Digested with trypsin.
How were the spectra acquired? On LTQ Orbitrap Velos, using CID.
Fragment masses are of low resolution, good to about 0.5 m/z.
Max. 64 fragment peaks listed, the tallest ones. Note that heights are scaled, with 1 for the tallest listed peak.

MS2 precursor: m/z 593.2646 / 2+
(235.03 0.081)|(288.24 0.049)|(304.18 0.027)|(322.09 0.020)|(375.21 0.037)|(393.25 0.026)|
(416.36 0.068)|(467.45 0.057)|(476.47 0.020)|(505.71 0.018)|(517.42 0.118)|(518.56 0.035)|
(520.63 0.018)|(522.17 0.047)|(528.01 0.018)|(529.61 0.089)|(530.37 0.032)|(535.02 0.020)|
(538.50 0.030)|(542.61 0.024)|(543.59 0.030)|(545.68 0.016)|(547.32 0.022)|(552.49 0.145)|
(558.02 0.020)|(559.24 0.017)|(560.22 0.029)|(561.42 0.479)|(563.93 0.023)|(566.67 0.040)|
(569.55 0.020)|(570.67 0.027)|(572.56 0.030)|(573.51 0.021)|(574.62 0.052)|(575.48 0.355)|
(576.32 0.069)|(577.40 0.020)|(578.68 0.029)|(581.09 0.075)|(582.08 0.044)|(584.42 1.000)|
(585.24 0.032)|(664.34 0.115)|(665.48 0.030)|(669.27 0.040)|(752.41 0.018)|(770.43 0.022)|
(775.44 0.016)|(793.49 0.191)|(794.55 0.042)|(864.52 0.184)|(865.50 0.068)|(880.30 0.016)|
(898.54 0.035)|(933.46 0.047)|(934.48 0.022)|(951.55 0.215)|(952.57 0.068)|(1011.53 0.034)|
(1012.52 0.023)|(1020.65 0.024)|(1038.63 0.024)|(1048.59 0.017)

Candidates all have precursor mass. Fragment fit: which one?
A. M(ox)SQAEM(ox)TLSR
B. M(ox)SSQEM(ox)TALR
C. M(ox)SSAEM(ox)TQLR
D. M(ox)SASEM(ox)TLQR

Option C, M(ox)SSAEM(ox)TQLR. In terms of matched b and y ions, the counts are 7 for A, 10 for B, 17 for C and 14 for D.

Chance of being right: 99%
Ion assignments: [(235.03, "b2"), (288.24, "y2"), (304.18, "b3-H2O"), (322.09, "b3"), (375.21, "b4-H2O"), (393.25, "b4"), (416.36, "y3"), (517.42, "y4"), (518.56, "y4+i"), (522.17, "b5"), (584.42, "precursor-H2O²⁺"), (664.34, "y5"), (665.48, "y5+i"), (669.27, "b6"), (770.43, "b7"), (775.44, "y6-H2O"), (793.49, "y6"), (794.55, "y6+i"), (864.52, "y7"), (865.50, "y7+i"), (898.54, "b8"), (933.46, "y8-H2O"), (951.55, "y8"), (952.57, "y8+i"), (1011.53, "b9"), (1012.52, "b9+i"), (1038.63, "y9")]